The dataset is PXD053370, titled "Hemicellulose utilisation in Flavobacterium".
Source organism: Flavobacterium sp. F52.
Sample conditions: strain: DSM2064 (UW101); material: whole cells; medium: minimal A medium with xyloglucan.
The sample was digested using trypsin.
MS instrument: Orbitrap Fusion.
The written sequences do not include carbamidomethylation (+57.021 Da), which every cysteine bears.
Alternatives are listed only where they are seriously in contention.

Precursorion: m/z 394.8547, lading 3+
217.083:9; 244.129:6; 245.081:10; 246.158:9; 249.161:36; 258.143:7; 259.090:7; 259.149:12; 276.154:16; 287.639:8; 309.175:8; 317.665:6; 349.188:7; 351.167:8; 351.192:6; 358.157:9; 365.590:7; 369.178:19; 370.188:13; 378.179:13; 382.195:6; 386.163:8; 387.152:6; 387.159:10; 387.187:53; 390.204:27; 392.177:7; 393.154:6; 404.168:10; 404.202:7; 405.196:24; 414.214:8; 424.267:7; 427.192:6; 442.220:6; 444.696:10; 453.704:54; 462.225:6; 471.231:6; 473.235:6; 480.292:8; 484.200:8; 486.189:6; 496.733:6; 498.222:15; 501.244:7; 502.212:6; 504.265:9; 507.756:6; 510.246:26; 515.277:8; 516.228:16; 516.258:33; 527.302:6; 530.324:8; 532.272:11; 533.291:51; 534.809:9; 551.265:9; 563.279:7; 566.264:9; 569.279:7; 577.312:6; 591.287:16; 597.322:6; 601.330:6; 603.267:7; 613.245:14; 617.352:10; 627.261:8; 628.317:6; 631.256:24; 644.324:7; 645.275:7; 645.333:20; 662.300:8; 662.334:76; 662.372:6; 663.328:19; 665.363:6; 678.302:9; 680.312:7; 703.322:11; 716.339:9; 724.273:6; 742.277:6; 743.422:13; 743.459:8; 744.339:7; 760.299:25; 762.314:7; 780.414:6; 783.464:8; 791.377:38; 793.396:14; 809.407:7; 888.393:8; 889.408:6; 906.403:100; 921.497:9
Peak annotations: y2 +EK (276.154); y3 +E (405.196); y4 +K (533.291); y5 +E (662.334); y6 +E (791.377); y7 +D (906.403); y7++ (453.704); y8++ +L (510.246); b3 +YLD (392.177); y2-H2O (258.143); y3-H2O (387.187); y4-H2O (515.277); y4-NH3 (516.258); y5-H2O (644.324); y7-H2O (888.393); y7-H2O++ (444.696); y8-H2O++ (501.244); a2 (249.161); internal EE (259.090); internal LDE (358.157); internal DEEK (502.212); internal EEKE (516.228)
Candidate: YLDEEKEEK
Probability correct: 0.99
Mods: none; Molecular formula: C51H79N11O21; Monoisotopic mass: 1181.5452 Da; Precursor error: -2.5 ppm; Share of listed intensity explained: 46%; Precursor neutral mass: 1181.542 Da; Stretches of unproven order: E8-K9